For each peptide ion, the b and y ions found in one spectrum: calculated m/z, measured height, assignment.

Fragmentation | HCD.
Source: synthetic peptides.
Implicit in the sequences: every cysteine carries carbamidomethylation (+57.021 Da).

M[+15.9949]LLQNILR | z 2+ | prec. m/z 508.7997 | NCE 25
- 175.119(17) y1
- 261.127(62) b2
- 288.203(17) y2
- 322.198(1) y5²⁺
- 374.211(44) b3
- 378.740(8) y6²⁺
- 401.287(8) y3
- 502.269(6) b4
- 515.330(33) y4
- 616.312(2) b5
- 643.389(79) y5
- 729.396(5) b6
- 756.473(100) y6
- 842.480(2) b7
- 869.557(11) y7

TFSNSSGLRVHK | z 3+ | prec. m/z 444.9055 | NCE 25
- 147.113(3) y1
- 249.123(13) b2
- 336.155(1) b3
- 398.743(1) y7²⁺
- 442.259(6) y8²⁺
- 499.281(9) y9²⁺
- 525.272(3) b10²⁺
- 542.797(100) y10²⁺
- 593.802(2) b11²⁺
- 616.331(14) y11²⁺
- 709.447(1) y6
- 796.479(2) y7
- 883.511(2) y8

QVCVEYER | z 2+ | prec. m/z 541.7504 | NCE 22
- 175.119(8) y1
- 228.134(27) b2
- 304.162(14) y2
- 388.165(7) b3
- 428.187(48) y6²⁺
- 467.225(41) y3
- 477.721(3) y7²⁺
- 487.233(2) b4
- 596.267(100) y4
- 616.276(1) b5
- 695.336(44) y5
- 855.367(83) y6
- 954.435(4) y7

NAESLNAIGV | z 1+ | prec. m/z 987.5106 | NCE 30
- 186.087(49) b2
- 315.130(27) b3
- 402.162(21) b4
- 515.246(23) b5
- 629.289(17) b6
- 700.326(100) b7
- 813.410(10) b8

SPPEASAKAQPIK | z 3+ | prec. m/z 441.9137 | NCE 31
- 147.113(13) y1
- 185.092(22) b2
- 260.197(2) y2
- 357.250(16) y3
- 421.758(2) y8²⁺
- 457.277(12) y9²⁺
- 485.308(2) y4
- 521.798(12) y10²⁺
- 556.345(9) y5
- 570.325(100) y11²⁺
- 618.851(6) y12²⁺
- 684.440(5) y6
- 755.477(4) y7
- 842.509(7) y8
- 913.547(15) y9
- 1042.589(6) y10

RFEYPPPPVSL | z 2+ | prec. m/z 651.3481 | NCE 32
- 132.102(6) y1
- 219.134(22) y2
- 347.171(100) b5²⁺
- 395.698(54) b6²⁺
- 415.255(2) y4
- 433.219(9) b3
- 444.224(17) b7²⁺
- 492.751(8) b8²⁺
- 512.308(13) y5
- 596.283(67) b4
- 609.361(7) y6
- 693.336(11) b5
- 706.413(9) y7
- 790.388(11) b6
- 887.441(4) b7
- 1083.562(18) b9
- 1170.594(3) b10

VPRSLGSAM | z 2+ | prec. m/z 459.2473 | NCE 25
- 150.058(74) y1
- 197.128(3) b2
- 221.095(29) y2
- 308.127(2) y3
- 349.203(4) b7²⁺
- 353.230(2) b3
- 365.149(3) y4
- 384.722(10) b8²⁺
- 409.713(25) y8²⁺
- 553.346(10) b5
- 565.265(2) y6
- 610.367(12) b6
- 697.399(50) b7
- 721.366(6) y7
- 768.436(100) b8
- 818.419(33) y8

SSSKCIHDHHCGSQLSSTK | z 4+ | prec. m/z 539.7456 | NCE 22
- 175.071(17) b2
- 397.177(12) b10³⁺
- 400.690(25) b7²⁺
- 414.528(8) y11³⁺
- 422.225(33) y4
- 450.521(33) b11³⁺
- 458.203(71) b8²⁺
- 469.528(42) b12³⁺
- 484.229(58) y9²⁺
- 498.538(33) b13³⁺
- 526.733(54) b9²⁺
- 541.225(79) b14³⁺
- 552.759(46) y10²⁺
- 578.919(17) b15³⁺
- 595.262(42) b10²⁺
- 607.930(8) b16³⁺
- 621.288(54) y11²⁺
- 661.304(100) y17³⁺
- 663.367(21) y6
- 678.802(21) y12²⁺
- 690.314(12) y18³⁺
- 747.304(8) b13²⁺
- 750.399(8) y7
- 807.421(25) y8
- 811.333(25) b14²⁺
- 967.451(12) y9

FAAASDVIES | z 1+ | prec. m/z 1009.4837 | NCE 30
- 219.113(59) b2
- 290.150(94) b3
- 348.177(12) y3
- 361.187(57) b4
- 563.246(100) b6
- 662.314(75) b7
- 775.398(13) b8

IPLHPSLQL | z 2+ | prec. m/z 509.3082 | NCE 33
- 132.102(90) y1
- 211.144(20) b2
- 260.160(26) y2
- 323.190(36) b6²⁺
- 324.228(4) b3
- 379.732(10) b7²⁺
- 443.761(17) b8²⁺
- 452.766(11) y8²⁺
- 461.287(100) b4
- 557.329(49) y5
- 558.340(15) b5
- 645.372(89) b6
- 694.388(11) y6
- 758.456(85) b7
- 807.472(9) y7
- 886.515(44) b8
- 904.525(55) y8

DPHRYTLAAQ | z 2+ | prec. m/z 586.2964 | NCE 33
- 147.076(100) y1
- 213.087(2) b2
- 218.114(35) y2
- 289.151(4) y3
- 335.159(1) b5²⁺
- 350.146(2) b3
- 385.683(11) b6²⁺
- 442.225(13) b7²⁺
- 477.743(23) b8²⁺
- 480.257(8) y8²⁺
- 506.247(2) b4
- 513.262(8) b9²⁺
- 528.783(17) y9²⁺
- 669.310(1) b5
- 770.358(4) b6
- 822.447(6) y7
- 883.442(5) b7
- 954.479(11) b8
- 959.506(4) y8
- 1025.516(10) b9

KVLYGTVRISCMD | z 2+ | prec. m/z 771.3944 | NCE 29
- 228.171(30) b2
- 265.085(9) y2
- 341.255(33) b3
- 425.116(6) y3
- 459.282(3) b8²⁺
- 504.318(15) b4
- 561.340(3) b5
- 639.355(12) b11²⁺
- 704.876(18) b12²⁺
- 781.333(12) y6
- 880.402(12) y7
- 917.557(6) b8
- 981.449(15) y8
- 1030.641(3) b9
- 1038.471(94) y9
- 1117.673(3) b10
- 1201.534(91) y10
- 1314.618(100) y11
- 1413.687(18) y12

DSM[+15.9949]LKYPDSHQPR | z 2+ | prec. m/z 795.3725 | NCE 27
- 175.119(3) y1
- 272.172(12) y2
- 350.102(43) b3
- 400.230(6) y3
- 463.186(18) b4
- 537.289(3) y4
- 564.283(10) y9²⁺
- 591.281(10) b5
- 620.825(8) y10²⁺
- 624.321(36) y5
- 737.859(31) y12²⁺
- 754.344(43) b6
- 836.401(100) y7
- 966.424(14) b8
- 999.464(75) y8
- 1127.559(17) y9
- 1240.643(5) y10
- 1318.573(6) b11